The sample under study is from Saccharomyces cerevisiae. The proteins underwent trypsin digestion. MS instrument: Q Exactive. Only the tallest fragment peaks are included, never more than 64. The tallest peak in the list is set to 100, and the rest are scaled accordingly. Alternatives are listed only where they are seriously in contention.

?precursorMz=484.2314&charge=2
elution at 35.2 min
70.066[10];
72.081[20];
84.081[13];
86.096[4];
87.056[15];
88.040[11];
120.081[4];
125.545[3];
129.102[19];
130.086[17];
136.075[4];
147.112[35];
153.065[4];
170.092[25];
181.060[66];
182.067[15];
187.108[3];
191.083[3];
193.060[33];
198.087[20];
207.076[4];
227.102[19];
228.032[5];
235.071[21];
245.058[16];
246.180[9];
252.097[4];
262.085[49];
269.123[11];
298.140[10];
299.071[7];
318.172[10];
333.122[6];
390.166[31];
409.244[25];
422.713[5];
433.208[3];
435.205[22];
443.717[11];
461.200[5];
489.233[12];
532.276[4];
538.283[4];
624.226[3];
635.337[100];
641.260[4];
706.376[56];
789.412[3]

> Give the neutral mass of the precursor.
The value is 966.448 Da, the product of (m/z − 1.00728) and 2.

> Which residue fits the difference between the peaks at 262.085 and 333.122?
Difference 71.037, in line with alanine (A) (residue mass 71.037).

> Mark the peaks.
147.112 is y1 +K | 246.180 is y2 +V | 409.244 is y3 +Y | 538.283 is y4 +E | 635.337 is y5 +P | 318.172 is y5^2 | 706.376 is y6 +A | 262.085 is b2 +NM[Oxidation] | 333.122 is b3 +A | 129.102 is y1-18 | 130.086 is y1-17 | 789.412 is y7-64 | 198.087 is b2-64 | 245.058 is b2-17 | 269.123 is b3-64 | 87.056 is a1 | 227.102 is int PE | 298.140 is int APE | 390.166 is int PEY | 461.200 is int APEY | 489.233 is int PEYV | 70.066 is imm(P) | 72.081 is imm(V) | 84.081 is imm(K-17) | 136.075 is imm(Y)

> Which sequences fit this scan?
NM[Oxidation]APEYVK
Chance of being right: 0.99